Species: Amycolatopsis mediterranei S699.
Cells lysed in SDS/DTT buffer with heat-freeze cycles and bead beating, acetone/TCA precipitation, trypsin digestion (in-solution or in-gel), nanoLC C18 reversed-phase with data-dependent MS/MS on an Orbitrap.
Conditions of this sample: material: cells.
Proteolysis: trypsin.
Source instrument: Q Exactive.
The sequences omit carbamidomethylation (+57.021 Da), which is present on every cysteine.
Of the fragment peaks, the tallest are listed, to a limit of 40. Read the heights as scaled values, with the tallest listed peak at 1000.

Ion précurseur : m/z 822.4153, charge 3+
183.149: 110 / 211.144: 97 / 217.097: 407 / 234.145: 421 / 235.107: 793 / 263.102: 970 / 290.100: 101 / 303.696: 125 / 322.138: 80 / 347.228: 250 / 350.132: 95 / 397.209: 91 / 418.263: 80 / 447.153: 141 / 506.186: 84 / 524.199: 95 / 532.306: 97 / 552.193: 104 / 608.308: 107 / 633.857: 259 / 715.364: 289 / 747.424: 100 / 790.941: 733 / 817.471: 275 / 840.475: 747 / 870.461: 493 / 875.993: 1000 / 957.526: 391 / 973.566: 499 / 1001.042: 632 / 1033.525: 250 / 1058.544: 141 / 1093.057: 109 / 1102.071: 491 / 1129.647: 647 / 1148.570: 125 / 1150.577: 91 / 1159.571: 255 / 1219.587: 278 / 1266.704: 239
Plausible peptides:
- FDSDSYAVSGGLHGVGVSVVNALSK	confident, 99%
Mods: none; Chemical formula: C108H169N29O37; Monoisotopic mass: 2464.2234 Da; Precursor mass error: +0.3 ppm; Bond coverage: 17 of 24; Source protein: DNA gyrase subunit B (gyrB, A0A9R0U4A8); Location: 106-130; Organism: Amycolatopsis mediterranei; Observed mass: 2464.224 Da
What each peak is:
y2 +SK	234.145
y3 +L	347.228
y4 +A	418.263
y5 +N	532.306
y8 +SVV	817.471
y10 +GV	973.566
y12 +GV	1129.647
y13 +H	1266.704
y13++	633.857
y16++ +GGL	747.424
y17++ +S	790.941
y18++ +V	840.475
y19++ +A	875.993
y20++ +Y	957.526
y21++ +S	1001.042
y22++ +D	1058.544
y23++ +S	1102.071
y24++ +D	1159.571
b2 +FD	263.102
b3 +S	350.132
b5 +DS	552.193
y23-H2O++	1093.057
y24-H2O++	1150.577
b4-H2O	447.153
a2	235.107
a3	322.138
a5	524.199
int(SDS)	290.100